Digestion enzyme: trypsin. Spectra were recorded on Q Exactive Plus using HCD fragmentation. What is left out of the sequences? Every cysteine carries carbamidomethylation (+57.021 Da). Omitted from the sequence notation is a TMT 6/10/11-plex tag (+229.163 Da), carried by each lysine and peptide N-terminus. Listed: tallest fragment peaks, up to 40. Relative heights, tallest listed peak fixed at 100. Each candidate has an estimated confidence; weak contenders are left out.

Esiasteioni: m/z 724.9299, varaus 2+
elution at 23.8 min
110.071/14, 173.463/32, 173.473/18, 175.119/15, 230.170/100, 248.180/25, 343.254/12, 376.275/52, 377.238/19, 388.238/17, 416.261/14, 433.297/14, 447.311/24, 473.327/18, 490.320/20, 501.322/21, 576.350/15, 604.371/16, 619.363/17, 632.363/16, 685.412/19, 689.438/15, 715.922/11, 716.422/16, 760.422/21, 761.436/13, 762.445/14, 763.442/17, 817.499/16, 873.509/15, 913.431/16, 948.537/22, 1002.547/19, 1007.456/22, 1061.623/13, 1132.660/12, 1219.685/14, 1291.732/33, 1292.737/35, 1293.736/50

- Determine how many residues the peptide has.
  Peptide length = 9 residues.

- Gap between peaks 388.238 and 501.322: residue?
  The gap comes to 113.084. The residue that fits is leucine or isoleucine (L/I), residue mass 113.084.

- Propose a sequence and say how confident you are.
  SALMQLEAK
Conf.: almost certain

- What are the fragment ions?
  230.170: cleaved tag
376.275: y1
447.311: y2
948.537: y6
760.422: b5
501.322: b3
1002.547: b7
473.327: a3
388.238: b2
604.371: a4
632.363: b4
716.422: parent-17^2
817.499: y5
689.438: y4
576.350: y3
873.509: b6
1061.623: y7
1132.660: y8
715.922: parent-18^2

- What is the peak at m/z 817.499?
  For m/z 817.499, the assignment is y5: the last 5 residues (QLEAK), charge 1+.

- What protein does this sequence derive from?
  Uncharacterized protein (CTHT_0017370, G0S2I7, Chaetomium thermophilum), residues 443 to 451.

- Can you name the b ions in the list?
  b2, b3, b4, b5, b6 and b7.

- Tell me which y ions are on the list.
  y1, y2, y3, y4, y5, y6, y7 and y8.